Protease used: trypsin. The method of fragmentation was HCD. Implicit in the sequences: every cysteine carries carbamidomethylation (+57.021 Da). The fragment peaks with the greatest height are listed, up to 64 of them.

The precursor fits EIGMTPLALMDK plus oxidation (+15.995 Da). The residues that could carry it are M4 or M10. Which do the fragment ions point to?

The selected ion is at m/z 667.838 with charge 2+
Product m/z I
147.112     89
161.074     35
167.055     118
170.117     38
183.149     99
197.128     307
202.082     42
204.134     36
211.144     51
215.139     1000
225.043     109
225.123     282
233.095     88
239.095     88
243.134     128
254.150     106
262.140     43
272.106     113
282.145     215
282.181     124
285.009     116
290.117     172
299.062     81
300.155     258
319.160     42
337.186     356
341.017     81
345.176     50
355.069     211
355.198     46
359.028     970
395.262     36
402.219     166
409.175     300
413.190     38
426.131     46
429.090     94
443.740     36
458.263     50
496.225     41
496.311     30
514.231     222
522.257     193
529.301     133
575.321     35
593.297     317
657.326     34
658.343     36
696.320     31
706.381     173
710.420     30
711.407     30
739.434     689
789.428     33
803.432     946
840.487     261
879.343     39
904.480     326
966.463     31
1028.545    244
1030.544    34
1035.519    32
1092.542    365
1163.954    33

The modification is on M10: EIGMTPLALM(ox)DK. The evidence from y5 at 593.297, y7 at 803.432 and y8 at 904.480 fits M10 and not M4.

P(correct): 0.99
Matched peaks:
- y1, 147.112
- internal PL-CO, 183.149
- internal PL, 211.144
- a2, 215.139
- b2-H2O, 225.123
- internal MT, 233.095
- b2, 243.134
- y2, 262.140
- internal GMT-H2O, 272.106
- b3-H2O, 282.145
- internal PLA, 282.181
- internal GMT, 290.117
- b3, 300.155
- y6-NH3^2+, 345.176
- internal PLAL, 395.262
- y7^2+, 402.219
- y3, 409.175
- b4-H2O, 413.190
- y8-H2O^2+, 443.740
- y4-CH4SO, 458.263
- b5-H2O, 514.231
- y4, 522.257
- y5-CH4SO, 529.301
- y5, 593.297
- internal PLALM(ox)D, 657.326
- y6, 706.381
- y7-CH4SO, 739.434
- y7, 803.432
- y8-CH4SO, 840.487
- y8, 904.480
- y10-CH4SO, 1028.545
- y9, 1035.519
- y10, 1092.542